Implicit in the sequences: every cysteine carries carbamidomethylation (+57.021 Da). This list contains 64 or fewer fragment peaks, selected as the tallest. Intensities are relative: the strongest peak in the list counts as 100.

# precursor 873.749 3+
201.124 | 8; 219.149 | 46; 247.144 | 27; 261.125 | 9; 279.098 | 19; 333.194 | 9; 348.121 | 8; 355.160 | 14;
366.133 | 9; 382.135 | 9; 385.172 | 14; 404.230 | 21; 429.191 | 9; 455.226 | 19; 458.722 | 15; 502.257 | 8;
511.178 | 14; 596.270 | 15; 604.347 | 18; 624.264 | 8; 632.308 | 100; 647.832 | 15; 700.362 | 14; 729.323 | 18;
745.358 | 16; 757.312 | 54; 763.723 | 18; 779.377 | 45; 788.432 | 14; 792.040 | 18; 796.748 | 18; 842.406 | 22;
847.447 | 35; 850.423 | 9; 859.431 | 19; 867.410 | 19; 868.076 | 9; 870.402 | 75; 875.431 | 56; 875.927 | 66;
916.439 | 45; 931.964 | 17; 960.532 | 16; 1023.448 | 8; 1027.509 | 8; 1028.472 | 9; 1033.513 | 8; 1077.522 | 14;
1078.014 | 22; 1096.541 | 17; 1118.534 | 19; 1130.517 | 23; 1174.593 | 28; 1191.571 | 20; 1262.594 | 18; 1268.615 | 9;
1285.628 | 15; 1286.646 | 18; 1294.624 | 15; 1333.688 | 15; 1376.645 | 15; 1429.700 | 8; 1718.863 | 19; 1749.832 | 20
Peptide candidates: {"FVEEDHIPYINAFQHFPEQMK": "confident"}
Cleavages seen: 10 of 20; Protein's organism: Homo sapiens; Order not shown by the fragments: F1-V2, E3-H6, P8-Y9, F13-Q14, P17-K21
Fragment annotation: y5 (632.308), y6 (779.377), y7 (916.439), y7++ (458.722), y9 (1191.571), y10 (1262.594), y11 (1376.645), y12++ (745.358), y14 (1749.832), y14++ (875.431), y15++ (931.964), b2 (247.144), b6 (757.312), b7 (870.402), b9 (1130.517), y2-NH3 (261.125), a2 (219.149), a6 (729.323), a7 (842.406), precursor-NH3+++ (868.076), int PEQ (355.160), int EDH (382.135), int EEDH (511.178), y14++ M+1 (875.927)

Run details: Sample organism: Homo sapiens. Conditions of this sample: treatment: SP1 motif DNA; method: label-free; digestion: trypsin and LysC. Proteins were digested with trypsin. Fragmentation used: HCD.